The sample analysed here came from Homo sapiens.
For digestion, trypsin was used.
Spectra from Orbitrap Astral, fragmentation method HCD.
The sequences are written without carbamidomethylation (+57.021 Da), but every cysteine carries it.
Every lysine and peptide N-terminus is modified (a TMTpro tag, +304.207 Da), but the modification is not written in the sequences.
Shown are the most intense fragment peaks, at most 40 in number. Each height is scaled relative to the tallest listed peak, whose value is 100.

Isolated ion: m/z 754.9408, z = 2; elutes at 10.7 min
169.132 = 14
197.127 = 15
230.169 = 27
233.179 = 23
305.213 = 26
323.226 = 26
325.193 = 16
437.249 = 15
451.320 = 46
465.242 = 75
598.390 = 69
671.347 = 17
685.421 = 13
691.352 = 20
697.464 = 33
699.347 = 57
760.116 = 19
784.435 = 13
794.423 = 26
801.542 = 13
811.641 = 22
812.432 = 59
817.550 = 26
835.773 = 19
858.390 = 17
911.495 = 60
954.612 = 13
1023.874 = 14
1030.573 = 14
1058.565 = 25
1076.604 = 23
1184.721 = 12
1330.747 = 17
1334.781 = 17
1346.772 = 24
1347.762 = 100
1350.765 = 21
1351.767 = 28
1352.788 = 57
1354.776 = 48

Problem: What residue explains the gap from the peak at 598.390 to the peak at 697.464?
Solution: The residue mass of valine (V) is 99.068, which matches the gap of 99.074.

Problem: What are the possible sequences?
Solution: CFSIVFK, 0.98

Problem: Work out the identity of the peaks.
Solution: whole tag at 305.21, a1 at 437.25, y1 at 451.32, b1 at 465.24, y2 at 598.39, a3 at 671.35, y3 at 697.46, b3 at 699.35, a4 at 784.44, b4-18 at 794.42, b4 at 812.43, b5 at 911.50, a6 at 1030.57, b6 at 1058.57

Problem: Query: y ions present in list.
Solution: y1, y2 and y3.

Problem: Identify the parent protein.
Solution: 1-phosphatidylinositol 4,5-bisphosphate phosphodiesterase delta-1 (PLCD1, P51178), residues 96 to 102.

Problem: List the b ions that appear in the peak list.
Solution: b1, b3, b4, b5 and b6.

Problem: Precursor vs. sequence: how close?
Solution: The calculated m/z equals 754.9432; accordingly, the error equals -3.1 ppm.